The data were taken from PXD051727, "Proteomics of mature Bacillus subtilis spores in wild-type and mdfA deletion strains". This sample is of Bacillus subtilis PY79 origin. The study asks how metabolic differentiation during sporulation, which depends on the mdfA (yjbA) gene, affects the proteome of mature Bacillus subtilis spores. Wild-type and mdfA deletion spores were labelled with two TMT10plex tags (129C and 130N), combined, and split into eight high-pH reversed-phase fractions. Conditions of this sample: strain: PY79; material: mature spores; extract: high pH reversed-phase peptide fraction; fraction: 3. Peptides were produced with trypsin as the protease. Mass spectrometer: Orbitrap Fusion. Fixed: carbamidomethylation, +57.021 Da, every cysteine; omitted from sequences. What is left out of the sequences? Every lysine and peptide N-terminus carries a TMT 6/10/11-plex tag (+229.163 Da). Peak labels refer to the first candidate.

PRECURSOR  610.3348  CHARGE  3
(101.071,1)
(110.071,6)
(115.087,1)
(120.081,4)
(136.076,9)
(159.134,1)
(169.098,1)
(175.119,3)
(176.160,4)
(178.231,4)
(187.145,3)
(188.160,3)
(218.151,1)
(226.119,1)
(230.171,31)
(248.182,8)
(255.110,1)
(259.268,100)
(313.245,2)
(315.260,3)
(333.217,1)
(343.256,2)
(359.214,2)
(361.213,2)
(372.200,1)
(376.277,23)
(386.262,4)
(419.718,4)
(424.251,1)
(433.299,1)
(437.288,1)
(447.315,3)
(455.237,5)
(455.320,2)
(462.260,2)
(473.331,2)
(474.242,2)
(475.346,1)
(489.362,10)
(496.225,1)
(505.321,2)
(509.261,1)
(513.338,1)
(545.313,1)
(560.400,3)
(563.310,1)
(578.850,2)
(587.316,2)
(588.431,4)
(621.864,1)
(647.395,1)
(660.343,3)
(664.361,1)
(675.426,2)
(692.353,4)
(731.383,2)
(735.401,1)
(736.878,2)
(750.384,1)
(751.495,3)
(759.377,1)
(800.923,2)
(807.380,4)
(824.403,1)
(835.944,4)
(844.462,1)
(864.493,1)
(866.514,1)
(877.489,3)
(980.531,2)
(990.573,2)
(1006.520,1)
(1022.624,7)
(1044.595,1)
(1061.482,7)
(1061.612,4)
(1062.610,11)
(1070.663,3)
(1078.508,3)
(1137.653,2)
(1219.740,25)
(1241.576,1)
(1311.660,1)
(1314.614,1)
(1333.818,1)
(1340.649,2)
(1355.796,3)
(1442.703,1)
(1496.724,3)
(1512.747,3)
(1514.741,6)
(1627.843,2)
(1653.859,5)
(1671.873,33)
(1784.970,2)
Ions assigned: 136.076 is Y immonium | 230.171 is intact tag | 333.217 is a1 | 361.213 is b1 | 376.277 is y1 | 462.260 is b2 | 489.362 is y2 | 563.310 is b3 | 588.431 is y3 | 664.361 is a4 | 692.353 is b4 | 751.495 is y4 | 807.380 is b5 | 1022.624 is y6 | 1061.482 is b7-NH3 | 1078.508 is b7 | 1137.653 is y7 | 1241.576 is b8 | 1340.649 is b9
Shortlist:
  MTTEDRDYVIK (prob. 0.99)
PTMs: only the fixed ones
Molecular formula: C74[13C]8H135N17[15N]2O25S
Calculated mass: 1827.9806 Da
Mass error: +1.1 ppm
From protein: Aerobic glycerol-3-phosphate dehydrogenase (glpD, P18158)
Residues: 309-319
Species: Bacillus subtilis
Residues whose order the peaks leave open: R6-D7